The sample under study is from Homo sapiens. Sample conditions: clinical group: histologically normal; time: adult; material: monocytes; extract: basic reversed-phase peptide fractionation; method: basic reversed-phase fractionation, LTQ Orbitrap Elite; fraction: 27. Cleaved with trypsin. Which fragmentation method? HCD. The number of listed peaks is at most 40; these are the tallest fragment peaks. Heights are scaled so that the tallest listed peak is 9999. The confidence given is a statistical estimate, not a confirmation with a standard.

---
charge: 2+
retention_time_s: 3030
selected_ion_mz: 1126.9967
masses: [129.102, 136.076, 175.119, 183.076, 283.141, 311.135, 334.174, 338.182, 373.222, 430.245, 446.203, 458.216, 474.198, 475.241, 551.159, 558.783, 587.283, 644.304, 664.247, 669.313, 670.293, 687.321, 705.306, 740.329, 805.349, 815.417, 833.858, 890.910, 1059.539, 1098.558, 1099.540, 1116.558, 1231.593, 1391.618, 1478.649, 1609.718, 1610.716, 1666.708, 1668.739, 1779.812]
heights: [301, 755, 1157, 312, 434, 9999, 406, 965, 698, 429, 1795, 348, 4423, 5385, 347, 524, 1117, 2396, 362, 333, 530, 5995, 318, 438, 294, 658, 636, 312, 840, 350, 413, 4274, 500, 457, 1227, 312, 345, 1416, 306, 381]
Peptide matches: {"[-17.0265]-QAQYLGMSC[+57.0215]DGPFKPDHYR": "99%"}
Modifications: cyclisation to pyroglutamate on the N-terminus and carbamidomethylation on C9
Formula: C99H141N27O30S2
Monoisotopic mass: 2251.9779 Da
Matched intensity: 93%
Backbone bonds with an ion: 15 of 18
Source protein: Adenosylhomocysteinase (AHCY, P23526)
Protein positions: 413-431
Protein's organism: Homo sapiens
Ion assignments:
175.119  y1+ +R
338.182  y2+ +Y
475.241  y3+ +H
687.321  y5+ +PD
815.417  y6+ +K
1059.539  y8+ +PF
1116.558  y9+ +G
558.783  y9++
1231.593  y10+ +D
1391.618  y11+ +C[+57.0215]
1478.649  y12+ +S
805.349  y13++ +M
1666.708  y14+ +G
833.858  y14++
183.076  b2+ +[-17.0265]-QA
311.135  b3+ +Q
474.198  b4+ +Y
587.283  b5+ +L
644.304  b6+ +G
458.216  y3-NH3+
669.313  y5-H2O+
670.293  y5-NH3+
1098.558  y9-H2O+
1099.540  y9-NH3+
283.141  a3+
446.203  a4+
334.174  internal YLG
373.222  internal PFK
430.245  internal GPFK
136.076  immonium Y